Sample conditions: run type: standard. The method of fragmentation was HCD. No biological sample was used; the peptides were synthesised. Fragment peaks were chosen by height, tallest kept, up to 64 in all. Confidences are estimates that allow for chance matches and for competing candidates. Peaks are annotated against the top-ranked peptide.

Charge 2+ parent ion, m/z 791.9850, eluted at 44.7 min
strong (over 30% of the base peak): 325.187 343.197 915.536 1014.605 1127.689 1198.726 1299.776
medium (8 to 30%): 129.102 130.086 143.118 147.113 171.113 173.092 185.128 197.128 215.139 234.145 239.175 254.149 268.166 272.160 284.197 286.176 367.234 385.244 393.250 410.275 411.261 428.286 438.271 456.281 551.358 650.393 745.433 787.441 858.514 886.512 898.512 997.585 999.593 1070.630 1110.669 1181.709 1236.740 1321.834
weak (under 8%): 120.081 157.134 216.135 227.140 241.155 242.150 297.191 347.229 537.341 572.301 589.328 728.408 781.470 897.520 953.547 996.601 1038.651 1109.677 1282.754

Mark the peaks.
{"y(1) +K": 147.11, "y(2) +S": 234.15, "y(3) +L": 347.23, "y(5) +QN": 589.33, "y(6) +R": 745.43, "y(7) +L": 858.51, "y(8) +G": 915.54, "y(9) +V": 1014.61, "y(10) +L": 1127.69, "y(11) +A": 1198.73, "y(12) +T": 1299.78, "y(12)²⁺": 650.39, "b(2) +LG": 171.11, "b(3) +L": 284.20, "b(4) +T": 385.24, "b(5) +A": 456.28, "b(12)": 1236.74, "y(1)-H2O": 129.10, "y(1)-NH3": 130.09, "y(2)-H2O": 216.14, "y(5)-NH3": 572.30, "y(6)-NH3": 728.41, "y(8)-H2O": 897.52, "y(8)-NH3": 898.51, "y(9)-H2O": 996.60, "y(9)-NH3": 997.59, "y(10)-H2O": 1109.68, "y(10)-NH3": 1110.67, "y(11)-NH3": 1181.71, "y(12)-NH3": 1282.75, "b(4)-H2O": 367.23, "b(5)-H2O": 438.27, "b(6)-H2O": 551.36, "a(2)": 143.12, "a(5)": 428.29, "AL-CO internal": 157.13, "TA internal": 173.09, "AL internal": 185.13, "LT-H2O internal": 197.13, "LT internal": 215.14, "GLT-H2O internal": 254.15, "LTA-H2O internal": 268.17, "GLT internal": 272.16, "LTA internal": 286.18, "GLTA internal": 343.20}

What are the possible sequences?
1) LGLTALVGLRQNLSK, probability 0.99

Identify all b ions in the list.
b2, b3, b4, b5 and b12.

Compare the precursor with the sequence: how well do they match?
Referenced to the computed m/z of 791.9856, the error is -0.7 ppm.

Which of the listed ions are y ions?
y1, y2, y3, y5, y6, y7, y8, y9, y10, y11 and y12.

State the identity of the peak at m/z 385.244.
The peak at m/z 385.244 comes from b(4), that is, the first 4 residues (LGLT), charge 1+.